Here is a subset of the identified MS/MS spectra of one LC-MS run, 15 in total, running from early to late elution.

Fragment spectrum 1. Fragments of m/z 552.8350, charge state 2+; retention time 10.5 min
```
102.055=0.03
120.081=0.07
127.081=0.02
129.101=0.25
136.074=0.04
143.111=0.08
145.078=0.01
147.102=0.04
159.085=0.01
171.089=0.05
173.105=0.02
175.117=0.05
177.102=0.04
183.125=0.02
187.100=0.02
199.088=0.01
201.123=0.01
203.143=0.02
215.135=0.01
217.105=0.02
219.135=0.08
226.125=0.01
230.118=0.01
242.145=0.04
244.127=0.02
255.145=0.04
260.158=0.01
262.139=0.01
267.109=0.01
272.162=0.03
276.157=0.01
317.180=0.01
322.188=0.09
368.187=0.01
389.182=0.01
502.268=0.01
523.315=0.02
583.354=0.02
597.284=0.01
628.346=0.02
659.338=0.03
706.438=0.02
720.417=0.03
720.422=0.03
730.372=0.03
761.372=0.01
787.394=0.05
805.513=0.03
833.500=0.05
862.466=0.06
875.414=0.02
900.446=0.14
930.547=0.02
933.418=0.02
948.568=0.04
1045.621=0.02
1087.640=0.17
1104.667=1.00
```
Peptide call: RIEALHLPR
Posterior probability: 0.90
Precursor mass error: -0.8 ppm | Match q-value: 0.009 | Stretches of unproven order: I2-E3, A4-L5
Peak assignments: y1 +R 175.117, y6 706.438, y8 +IE 948.568, b5 583.354, b6 +H 720.417, b7 +L 833.500, b8 +P 930.547, y2-NH3 255.145, precursor 1104.667, immonium E 102.055

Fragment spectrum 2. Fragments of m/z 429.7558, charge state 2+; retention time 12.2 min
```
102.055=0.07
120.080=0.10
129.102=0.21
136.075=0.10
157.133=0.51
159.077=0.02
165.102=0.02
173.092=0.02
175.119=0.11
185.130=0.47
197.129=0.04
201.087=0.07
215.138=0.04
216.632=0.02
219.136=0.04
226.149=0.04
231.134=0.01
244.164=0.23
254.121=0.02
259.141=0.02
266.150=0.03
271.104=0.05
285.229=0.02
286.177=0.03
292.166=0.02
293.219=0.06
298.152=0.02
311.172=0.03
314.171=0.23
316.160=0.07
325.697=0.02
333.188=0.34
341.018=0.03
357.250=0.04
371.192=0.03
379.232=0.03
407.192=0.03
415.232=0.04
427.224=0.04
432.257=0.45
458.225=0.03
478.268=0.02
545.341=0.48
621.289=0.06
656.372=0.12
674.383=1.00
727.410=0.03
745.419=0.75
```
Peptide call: LAELVGTR
Posterior probability: 0.99
Precursor mass error: -0.0 ppm | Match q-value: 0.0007 | Stretches of unproven order: G6-T7
Peak assignments: y1 +R 175.119, y3 +GT 333.188, y4 +V 432.257, y4(2+) 216.632, y5 +L 545.341, y6 +E 674.383, y7 +A 745.419, b2 +LA 185.130, b3 +E 314.171, y2-NH3 259.141, y3-NH3 316.160, y4-NH3 415.232, y6-H2O 656.372, y7-H2O 727.410, a2 157.133, a3 286.177, internal-GT 159.077, internal-AE-CO 173.092, internal-AE 201.087, immonium E 102.055

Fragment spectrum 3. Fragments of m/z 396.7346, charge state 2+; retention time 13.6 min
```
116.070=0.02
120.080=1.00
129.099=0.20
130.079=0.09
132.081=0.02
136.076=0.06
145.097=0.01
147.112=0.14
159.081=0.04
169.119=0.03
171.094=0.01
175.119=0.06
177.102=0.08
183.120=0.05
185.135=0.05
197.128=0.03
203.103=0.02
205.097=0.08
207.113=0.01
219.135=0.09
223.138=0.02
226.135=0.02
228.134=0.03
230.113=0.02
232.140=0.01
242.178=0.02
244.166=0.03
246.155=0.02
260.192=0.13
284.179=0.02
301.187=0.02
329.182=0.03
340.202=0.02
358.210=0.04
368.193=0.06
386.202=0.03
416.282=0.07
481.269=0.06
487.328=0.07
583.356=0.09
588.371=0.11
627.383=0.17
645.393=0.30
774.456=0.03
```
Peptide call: FGTAGVLK
Posterior probability: 0.99
Precursor mass error: +0.6 ppm | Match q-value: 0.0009 | Stretches of unproven order: G5-L7
Peak assignments: y1 +K 147.112, y4 +GVL 416.282, y5 +A 487.328, y5(2+) 244.166, y6 +T 588.371, y7 +G 645.393, b2 +FG 205.097, y7-H2O 627.383, a2 177.102, internal-AGV 228.134, internal-GTA 230.113, internal-TAGV 329.182, immonium F 120.080

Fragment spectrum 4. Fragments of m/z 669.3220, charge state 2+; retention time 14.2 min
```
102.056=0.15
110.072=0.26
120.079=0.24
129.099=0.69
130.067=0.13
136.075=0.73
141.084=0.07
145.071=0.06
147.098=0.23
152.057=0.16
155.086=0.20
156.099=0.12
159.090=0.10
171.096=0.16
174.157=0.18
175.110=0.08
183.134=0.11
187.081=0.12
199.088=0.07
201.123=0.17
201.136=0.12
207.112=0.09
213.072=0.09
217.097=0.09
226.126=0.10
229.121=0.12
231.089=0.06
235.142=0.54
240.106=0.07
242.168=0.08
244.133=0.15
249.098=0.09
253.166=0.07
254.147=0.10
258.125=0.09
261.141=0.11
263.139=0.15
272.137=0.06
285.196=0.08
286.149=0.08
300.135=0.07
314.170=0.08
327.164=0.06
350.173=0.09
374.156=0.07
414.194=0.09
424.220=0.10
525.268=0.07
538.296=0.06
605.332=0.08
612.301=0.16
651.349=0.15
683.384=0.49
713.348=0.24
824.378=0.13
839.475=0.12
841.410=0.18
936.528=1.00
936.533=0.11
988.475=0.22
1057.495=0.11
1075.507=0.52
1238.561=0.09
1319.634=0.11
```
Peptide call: VYSFQTSTYNK
Posterior probability: 0.99
Precursor mass error: -0.4 ppm | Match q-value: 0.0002 | Stretches of unproven order: Y9-K11
Peak assignments: y3 +YNK 424.220, y4 +T 525.268, y5 +S 612.301, y6 +T 713.348, y7 +Q 841.410, y8 +F 988.475, y9 +S 1075.507, y10 +Y 1238.561, b2 +VY 263.139, b3 +S 350.173, y7-NH3 824.378, y9-H2O 1057.495, a2 235.142, immonium F 120.079, immonium Y 136.075

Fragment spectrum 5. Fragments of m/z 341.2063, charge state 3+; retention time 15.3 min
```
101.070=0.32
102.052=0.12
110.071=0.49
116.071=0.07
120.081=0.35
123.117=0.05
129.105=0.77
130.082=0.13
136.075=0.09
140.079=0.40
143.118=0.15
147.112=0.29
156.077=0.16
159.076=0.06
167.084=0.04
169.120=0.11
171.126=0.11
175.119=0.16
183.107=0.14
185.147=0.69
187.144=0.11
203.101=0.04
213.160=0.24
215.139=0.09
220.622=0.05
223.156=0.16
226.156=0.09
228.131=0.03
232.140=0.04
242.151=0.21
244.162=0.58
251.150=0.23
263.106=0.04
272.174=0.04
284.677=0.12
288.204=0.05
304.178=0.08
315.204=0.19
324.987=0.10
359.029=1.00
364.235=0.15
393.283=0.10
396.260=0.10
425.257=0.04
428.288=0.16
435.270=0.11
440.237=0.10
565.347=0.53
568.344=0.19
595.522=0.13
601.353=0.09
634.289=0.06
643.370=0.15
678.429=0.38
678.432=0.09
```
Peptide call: ETLLHIAPK
Posterior probability: 0.99
Precursor mass error: +0.3 ppm | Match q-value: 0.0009 | Stretches of unproven order: E1-T2
Peak assignments: y1 +K 147.112, y2 +P 244.162, y3 +A 315.204, y4 +I 428.288, y5 +H 565.347, y6 +L 678.429, y7(2+) +L 396.260, y2-H2O 226.156, a2 203.101, internal-LLH 364.235, internal-LHIA 435.270, immonium H 110.071

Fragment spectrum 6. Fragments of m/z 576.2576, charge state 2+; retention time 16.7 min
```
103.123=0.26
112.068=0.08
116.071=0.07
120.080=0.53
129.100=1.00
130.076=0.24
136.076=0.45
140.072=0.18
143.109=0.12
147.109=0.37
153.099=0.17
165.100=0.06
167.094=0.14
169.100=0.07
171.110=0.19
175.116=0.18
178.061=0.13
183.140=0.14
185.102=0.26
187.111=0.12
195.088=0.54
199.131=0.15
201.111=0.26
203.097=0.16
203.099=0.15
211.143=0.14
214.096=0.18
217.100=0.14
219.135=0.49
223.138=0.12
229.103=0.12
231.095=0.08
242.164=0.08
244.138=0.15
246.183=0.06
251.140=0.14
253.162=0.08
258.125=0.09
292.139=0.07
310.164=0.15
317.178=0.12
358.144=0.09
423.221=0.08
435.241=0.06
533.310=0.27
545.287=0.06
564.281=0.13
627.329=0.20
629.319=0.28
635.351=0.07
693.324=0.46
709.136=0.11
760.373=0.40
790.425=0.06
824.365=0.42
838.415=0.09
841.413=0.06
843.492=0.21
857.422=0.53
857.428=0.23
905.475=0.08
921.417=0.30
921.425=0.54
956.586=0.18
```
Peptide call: ETPMEEIM(ox)R
Posterior probability: 0.90
Precursor mass error: +0.7 ppm | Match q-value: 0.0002 | Stretches of unproven order: E1-T2, I7-M8
Peak assignments: y1 +R 175.116, y3 +IM(ox) 435.241, y4 +E 564.281, y5 +E 693.324, y6 +M 824.365, y7 +P 921.417, b2 +ET 231.095, y7-CH4SO 857.422

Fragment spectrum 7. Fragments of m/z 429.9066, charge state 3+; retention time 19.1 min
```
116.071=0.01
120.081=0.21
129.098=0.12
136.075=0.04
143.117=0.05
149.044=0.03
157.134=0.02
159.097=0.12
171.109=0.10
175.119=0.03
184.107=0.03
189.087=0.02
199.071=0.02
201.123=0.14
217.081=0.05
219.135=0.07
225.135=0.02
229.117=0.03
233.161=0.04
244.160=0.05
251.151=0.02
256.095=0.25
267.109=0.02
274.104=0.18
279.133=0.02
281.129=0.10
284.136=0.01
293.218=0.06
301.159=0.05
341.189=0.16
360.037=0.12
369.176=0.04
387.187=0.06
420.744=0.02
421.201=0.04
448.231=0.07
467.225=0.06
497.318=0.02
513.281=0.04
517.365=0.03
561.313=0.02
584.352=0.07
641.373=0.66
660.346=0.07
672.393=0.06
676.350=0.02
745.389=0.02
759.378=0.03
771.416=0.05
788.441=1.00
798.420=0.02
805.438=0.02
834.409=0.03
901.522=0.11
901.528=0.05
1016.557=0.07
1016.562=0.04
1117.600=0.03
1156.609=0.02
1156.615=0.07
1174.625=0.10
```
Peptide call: IGTDIFGSRPPK
Posterior probability: 0.99
Precursor mass error: -0.2 ppm | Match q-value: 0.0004 | Stretches of unproven order: R9-K12
Peak assignments: y4 497.318, y5 +S 584.352, y6 +G 641.373, y7 +F 788.441, y8 +I 901.528, y9 +D 1016.557, y10 +T 1117.600, y11 +G 1174.625, b4 387.187, y7-NH3 771.416, y11-H2O 1156.609, b4-H2O 369.176, a2 143.117, internal-TD-CO 189.087, internal-TD-H2O 199.071, internal-DI-CO 201.123, internal-TD 217.081, internal-DI 229.117, internal-GTD 274.104, internal-FGSR 448.231, immonium F 120.081

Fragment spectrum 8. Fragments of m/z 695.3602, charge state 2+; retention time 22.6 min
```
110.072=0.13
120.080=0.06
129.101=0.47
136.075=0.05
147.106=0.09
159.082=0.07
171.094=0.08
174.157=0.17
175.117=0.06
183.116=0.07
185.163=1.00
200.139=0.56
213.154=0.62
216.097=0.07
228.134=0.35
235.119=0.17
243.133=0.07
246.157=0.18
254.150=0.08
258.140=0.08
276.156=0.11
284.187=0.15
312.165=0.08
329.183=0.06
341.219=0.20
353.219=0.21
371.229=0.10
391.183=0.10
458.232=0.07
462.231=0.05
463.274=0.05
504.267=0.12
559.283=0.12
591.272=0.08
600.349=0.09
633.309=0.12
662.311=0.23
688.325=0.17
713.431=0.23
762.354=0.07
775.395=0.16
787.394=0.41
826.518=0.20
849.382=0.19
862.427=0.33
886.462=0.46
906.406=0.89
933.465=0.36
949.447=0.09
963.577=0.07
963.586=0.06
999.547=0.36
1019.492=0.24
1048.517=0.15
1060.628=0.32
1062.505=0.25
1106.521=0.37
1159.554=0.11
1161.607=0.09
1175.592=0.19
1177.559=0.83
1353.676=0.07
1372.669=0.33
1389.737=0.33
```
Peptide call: VIASIGSEELDEK
Posterior probability: 0.99
Precursor mass error: +1.7 ppm | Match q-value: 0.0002 | Stretches of unproven order: V1-I2, E12-K13
Peak assignments: y2 +EK 276.156, y3 +D 391.183, y4 +L 504.267, y5 +E 633.309, y6 +E 762.354, y7 +S 849.382, y8 +G 906.406, y9 +I 1019.492, y10 +S 1106.521, y11 +A 1177.559, b4 371.229, y1-H2O 129.101, y11-H2O 1159.554, b4-H2O 353.219, a2 185.163
Apparently also in the isolation window: QSLEASLAETEGR, 2+, precursor 695.84. Ions: b2 216.097, b3 329.183, y4 462.231, y5 591.272, y6 662.311, y7 775.395, y8 862.427, y9 933.465, y10 1062.505, y11 1175.592

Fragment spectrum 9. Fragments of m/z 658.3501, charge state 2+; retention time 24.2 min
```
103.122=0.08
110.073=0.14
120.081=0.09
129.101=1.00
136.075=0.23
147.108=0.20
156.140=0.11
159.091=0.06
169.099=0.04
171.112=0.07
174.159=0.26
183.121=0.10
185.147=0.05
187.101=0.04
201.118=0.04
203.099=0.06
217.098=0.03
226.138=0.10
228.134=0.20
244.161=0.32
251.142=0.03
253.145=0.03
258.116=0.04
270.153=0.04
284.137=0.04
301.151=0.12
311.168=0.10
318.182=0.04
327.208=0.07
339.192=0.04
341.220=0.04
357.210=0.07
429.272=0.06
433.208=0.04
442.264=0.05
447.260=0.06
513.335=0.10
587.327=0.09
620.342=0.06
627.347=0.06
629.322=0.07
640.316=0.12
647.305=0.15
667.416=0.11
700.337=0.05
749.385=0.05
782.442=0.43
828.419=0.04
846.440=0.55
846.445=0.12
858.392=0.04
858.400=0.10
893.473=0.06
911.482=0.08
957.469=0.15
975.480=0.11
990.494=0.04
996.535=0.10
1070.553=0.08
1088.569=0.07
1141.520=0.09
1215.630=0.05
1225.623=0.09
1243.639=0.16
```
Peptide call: AGVLEPEGM(ox)VGIK
Posterior probability: 0.90
Precursor mass error: +0.2 ppm | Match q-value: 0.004 | Stretches of unproven order: A1-V3, G8-K13
Peak assignments: y6 620.342, y7 +E 749.385, y8 +P 846.440, y9 +E 975.480, y10 +L 1088.569, b3 +AGV 228.134, b4 +L 341.220, y1-H2O 129.101, y8-CH4SO 782.442, y8-H2O 828.419, y9-CH4SO 911.482, y9-H2O 957.469, y10-H2O 1070.553

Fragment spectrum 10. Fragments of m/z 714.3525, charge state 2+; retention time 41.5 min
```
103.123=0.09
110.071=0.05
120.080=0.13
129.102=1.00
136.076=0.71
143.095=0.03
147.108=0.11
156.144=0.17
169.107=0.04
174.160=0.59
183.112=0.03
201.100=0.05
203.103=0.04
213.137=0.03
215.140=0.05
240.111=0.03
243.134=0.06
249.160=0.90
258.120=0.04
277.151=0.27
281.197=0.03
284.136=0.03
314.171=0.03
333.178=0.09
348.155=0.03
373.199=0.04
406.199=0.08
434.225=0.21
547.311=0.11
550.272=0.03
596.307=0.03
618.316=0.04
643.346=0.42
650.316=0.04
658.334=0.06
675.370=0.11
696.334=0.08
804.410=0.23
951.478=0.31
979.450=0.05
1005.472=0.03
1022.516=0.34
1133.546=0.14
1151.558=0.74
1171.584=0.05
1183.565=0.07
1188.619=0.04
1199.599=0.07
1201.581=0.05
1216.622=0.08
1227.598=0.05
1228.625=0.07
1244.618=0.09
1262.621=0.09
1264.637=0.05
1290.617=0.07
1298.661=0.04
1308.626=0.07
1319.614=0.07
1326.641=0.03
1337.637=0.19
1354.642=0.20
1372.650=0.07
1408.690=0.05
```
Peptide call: YIEAFEQITGEK
Posterior probability: 0.90
Precursor mass error: -5.3 ppm | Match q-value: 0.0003 | Stretches of unproven order: G10-K12
Peak assignments: y3 +GEK 333.178, y4 +T 434.225, y5 +I 547.311, y6 +Q 675.370, y7 +E 804.410, y8 +F 951.478, y9 +A 1022.516, y10 +E 1151.558, y11 +I 1264.637, b2 +YI 277.151, b3 +E 406.199, y1-H2O 129.102, y6-NH3 658.334, y9-NH3 1005.472, y10-H2O 1133.546, a2 249.160, internal-IT 215.140, internal-IE 243.134, internal-IEA 314.171, internal-EAF 348.155, immonium F 120.080, immonium Y 136.076

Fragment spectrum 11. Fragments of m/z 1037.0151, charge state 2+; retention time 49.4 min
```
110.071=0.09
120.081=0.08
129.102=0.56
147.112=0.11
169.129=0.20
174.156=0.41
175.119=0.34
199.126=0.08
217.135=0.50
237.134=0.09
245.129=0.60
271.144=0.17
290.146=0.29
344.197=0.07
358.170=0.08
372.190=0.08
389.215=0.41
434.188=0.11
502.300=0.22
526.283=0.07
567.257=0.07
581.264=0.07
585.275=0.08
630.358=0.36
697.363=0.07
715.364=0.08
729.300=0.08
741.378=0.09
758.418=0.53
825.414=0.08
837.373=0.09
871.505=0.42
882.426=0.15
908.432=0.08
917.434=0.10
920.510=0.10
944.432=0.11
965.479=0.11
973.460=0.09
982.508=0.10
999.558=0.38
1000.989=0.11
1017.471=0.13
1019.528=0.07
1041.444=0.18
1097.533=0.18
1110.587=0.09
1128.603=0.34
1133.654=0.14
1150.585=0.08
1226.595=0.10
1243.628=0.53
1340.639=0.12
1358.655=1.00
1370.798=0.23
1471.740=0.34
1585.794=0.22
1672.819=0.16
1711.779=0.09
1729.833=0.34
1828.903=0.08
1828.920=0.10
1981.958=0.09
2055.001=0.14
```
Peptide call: IMVGSNLDDEQLQQIVDR
Posterior probability: 0.99
Precursor mass error: -2.5 ppm | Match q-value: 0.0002 | Stretches of unproven order: I1-M2
Peak assignments: y1 +R 175.119, y2 +D 290.146, y3 +V 389.215, y4 +I 502.300, y5 +Q 630.358, y6 +Q 758.418, y7 +L 871.505, y8 +Q 999.558, y9 +E 1128.603, y10 +D 1243.628, y11 +D 1358.655, y12 +L 1471.740, y13 +N 1585.794, y14 +S 1672.819, y15 +G 1729.833, y16 +V 1828.903, b2 +IM 245.129, b3 +V 344.197, y3-NH3 372.190, y9-H2O 1110.587, y10-NH3 1226.595, y11-H2O 1340.639, b6-NH3 585.275, b7-H2O 697.363, a2 217.135, internal-VGSN 358.170

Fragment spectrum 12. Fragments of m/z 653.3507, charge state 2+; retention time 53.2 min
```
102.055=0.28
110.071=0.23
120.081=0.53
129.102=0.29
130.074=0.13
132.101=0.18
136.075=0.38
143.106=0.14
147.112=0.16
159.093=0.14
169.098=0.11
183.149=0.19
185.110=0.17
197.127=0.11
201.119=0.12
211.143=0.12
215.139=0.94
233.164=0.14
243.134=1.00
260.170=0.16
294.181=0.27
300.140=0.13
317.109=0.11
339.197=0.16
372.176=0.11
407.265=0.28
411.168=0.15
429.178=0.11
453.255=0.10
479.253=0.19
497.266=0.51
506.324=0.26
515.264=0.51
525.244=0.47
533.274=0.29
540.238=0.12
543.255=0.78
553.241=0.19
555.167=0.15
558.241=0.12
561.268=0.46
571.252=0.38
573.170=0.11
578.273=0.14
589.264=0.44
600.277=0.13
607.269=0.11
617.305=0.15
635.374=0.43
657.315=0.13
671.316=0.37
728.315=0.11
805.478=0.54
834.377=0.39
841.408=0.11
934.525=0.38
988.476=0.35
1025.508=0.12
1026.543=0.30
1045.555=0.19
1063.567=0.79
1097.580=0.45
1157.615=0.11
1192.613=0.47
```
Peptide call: IEEEGIEVLFK
Posterior probability: 0.99
Precursor mass error: +0.4 ppm | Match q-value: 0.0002 | Stretches of unproven order: E7-V8
Peak assignments: y1 +K 147.112, y2 +F 294.181, y3 +L 407.265, y5 +EV 635.374, y7 +GI 805.478, y8 +E 934.525, y9 +E 1063.567, y10 +E 1192.613, b2 +IE 243.134, b3 +E 372.176, b5 +EG 558.241, b6 +I 671.316, y1-H2O 129.102, y9-H2O 1045.555, a2 215.139, immonium E 102.055, immonium F 120.081

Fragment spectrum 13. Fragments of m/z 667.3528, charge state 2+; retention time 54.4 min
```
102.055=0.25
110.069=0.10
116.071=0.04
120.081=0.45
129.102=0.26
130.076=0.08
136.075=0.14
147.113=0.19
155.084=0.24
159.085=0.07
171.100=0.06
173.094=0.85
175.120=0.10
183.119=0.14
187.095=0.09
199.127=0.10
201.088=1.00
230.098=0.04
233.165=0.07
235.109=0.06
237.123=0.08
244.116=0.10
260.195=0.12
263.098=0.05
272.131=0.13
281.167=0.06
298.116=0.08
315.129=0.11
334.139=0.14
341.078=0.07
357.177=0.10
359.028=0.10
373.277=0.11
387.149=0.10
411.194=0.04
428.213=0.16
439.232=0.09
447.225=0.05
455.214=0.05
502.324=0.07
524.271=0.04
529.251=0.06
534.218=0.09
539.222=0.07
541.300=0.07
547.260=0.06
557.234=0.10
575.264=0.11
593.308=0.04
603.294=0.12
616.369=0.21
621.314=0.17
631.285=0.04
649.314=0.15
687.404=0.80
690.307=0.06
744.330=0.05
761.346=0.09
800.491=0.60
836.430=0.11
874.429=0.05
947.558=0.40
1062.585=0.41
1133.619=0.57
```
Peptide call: AEADFLANELLK
Posterior probability: 0.99
Precursor mass error: -1.1 ppm | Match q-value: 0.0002 | Stretches of unproven order: A1-E2
Peak assignments: y1 +K 147.113, y2 +L 260.195, y3 +L 373.277, y4 +E 502.324, y5 +N 616.369, y6 +A 687.404, y7 +L 800.491, y8 +F 947.558, y9 +D 1062.585, y10 +A 1133.619, b2 +AE 201.088, b4 +AD 387.149, b5 +F 534.218, y1-H2O 129.102, a2 173.094, internal-ANE 315.129, internal-ADF 334.139, internal-NEL 357.177, internal-LANE 428.213, internal-ADFL 447.225, immonium E 102.055, immonium F 120.081

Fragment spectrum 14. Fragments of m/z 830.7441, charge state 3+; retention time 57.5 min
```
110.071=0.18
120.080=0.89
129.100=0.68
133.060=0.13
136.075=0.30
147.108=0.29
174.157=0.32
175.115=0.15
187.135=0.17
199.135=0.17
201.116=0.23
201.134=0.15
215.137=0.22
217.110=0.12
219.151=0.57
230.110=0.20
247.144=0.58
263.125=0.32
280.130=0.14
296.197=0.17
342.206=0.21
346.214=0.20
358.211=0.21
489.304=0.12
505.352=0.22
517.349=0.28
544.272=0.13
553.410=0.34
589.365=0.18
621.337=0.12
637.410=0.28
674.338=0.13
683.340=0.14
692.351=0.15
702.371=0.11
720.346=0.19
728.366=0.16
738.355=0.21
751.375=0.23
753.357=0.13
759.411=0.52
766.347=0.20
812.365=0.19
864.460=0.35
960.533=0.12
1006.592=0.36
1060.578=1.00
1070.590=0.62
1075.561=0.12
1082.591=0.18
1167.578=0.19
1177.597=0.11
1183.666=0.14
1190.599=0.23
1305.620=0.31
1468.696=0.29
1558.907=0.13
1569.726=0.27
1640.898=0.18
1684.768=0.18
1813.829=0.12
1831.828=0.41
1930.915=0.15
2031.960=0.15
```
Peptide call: FVVLTVFDTYDDDDEVKGATIK
Posterior probability: 0.99
Precursor mass error: -4.4 ppm | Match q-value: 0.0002 | Stretches of unproven order: F1-V2, D14-K17, G18-K22
Peak assignments: y5 489.304, y9 960.533, y10 +D 1075.561, y11 +D 1190.599, y12 +D 1305.620, y13 +Y 1468.696, y14 +T 1569.726, y15 +D 1684.768, y16 +F 1831.828, y17 +V 1930.915, y18 +T 2031.960, b2 +FV 247.144, b3 +V 346.214, y16-H2O 1813.829, a2 219.151, internal-KGAT 358.211, immonium F 120.080, immonium Y 136.075

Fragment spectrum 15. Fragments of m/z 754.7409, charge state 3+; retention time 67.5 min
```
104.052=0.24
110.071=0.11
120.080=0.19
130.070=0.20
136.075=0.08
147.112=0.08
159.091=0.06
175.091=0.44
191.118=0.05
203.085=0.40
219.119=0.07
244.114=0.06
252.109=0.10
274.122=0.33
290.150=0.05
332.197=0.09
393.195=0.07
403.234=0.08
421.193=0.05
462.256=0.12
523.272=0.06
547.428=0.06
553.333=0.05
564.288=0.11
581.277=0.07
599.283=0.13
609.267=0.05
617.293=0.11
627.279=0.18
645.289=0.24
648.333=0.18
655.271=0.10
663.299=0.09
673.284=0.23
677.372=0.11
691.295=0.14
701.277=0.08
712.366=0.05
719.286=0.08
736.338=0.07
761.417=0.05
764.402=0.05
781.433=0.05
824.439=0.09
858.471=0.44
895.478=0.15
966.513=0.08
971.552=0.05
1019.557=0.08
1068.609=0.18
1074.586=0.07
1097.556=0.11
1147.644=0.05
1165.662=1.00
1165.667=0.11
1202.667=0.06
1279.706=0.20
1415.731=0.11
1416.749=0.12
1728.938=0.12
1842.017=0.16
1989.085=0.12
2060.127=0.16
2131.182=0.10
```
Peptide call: MAAFLALQHNPPLPIWSLDK
Posterior probability: 0.99
Precursor mass error: -1.0 ppm | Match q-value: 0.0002 | Stretches of unproven order: A6-Q8, S17-D19
Peak assignments: y1 +K 147.112, y4 +SLD 462.256, y5 +W 648.333, y6 +I 761.417, y7 +P 858.471, y8 +L 971.552, y9 +P 1068.609, y10 +P 1165.662, y11 +N 1279.706, y12 +H 1416.749, y15 +ALQ 1728.938, y16 +L 1842.017, y17 +F 1989.085, y18 +A 2060.127, y19 +A 2131.182, b2 +MA 203.085, b3 +A 274.122, b4 +F 421.193, b10 1097.556, y10-H2O 1147.644, y13-NH3(2+) 764.402, a2 175.091, a4 393.195, internal-HN 252.109, internal-AAF 290.150, internal-AFL 332.197, internal-AAFL 403.234, internal-PIWSLD 712.366, immonium M 104.052, immonium H 110.071, immonium F 120.080, immonium W 159.091

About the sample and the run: Proteins were cut into peptides with trypsin.